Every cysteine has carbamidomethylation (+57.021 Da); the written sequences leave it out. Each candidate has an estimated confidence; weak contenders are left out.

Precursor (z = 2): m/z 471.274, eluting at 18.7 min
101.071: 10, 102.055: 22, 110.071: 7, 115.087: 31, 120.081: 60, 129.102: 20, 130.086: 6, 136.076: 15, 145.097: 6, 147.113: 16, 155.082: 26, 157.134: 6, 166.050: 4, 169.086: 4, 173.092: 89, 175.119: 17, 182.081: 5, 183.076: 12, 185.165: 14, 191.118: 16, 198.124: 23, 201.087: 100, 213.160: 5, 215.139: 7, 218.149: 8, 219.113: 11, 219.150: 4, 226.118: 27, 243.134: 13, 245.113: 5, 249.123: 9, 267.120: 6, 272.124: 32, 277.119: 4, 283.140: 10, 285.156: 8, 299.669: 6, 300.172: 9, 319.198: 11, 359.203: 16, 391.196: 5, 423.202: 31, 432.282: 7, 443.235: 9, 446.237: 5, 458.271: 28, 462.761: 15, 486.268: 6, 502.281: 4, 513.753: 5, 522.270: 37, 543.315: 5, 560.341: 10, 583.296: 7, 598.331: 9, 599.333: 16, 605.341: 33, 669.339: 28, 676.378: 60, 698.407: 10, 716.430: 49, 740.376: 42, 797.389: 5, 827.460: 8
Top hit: [+26.0157]-AQGVQLTAK (highly likely)
PTMs: an acetaldehyde adduct on the N-terminus
Monoisotopic mass: 940.5342 Da
Explained intensity: 23%
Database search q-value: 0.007
Neutral mass: 940.533 Da
Order not shown by the fragments: A1-Q2
Peaks accounted for: {"147.113": "y1", "218.149": "y2", "319.198": "y3", "432.282": "y4", "560.341": "y5", "716.430": "y7", "226.118": "b2", "283.140": "b3", "129.102": "y1-H2O", "130.086": "y1-NH3", "543.315": "y5-NH3", "827.460": "y8-NH3", "605.341": "b6-H2O", "198.124": "a2", "462.761": "prec-NH3²⁺", "285.156": "int QGV", "101.071": "imm(Q)"}

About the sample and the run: Protease: trypsin. Instrument: Orbitrap Exploris 480; fragmentation: HCD.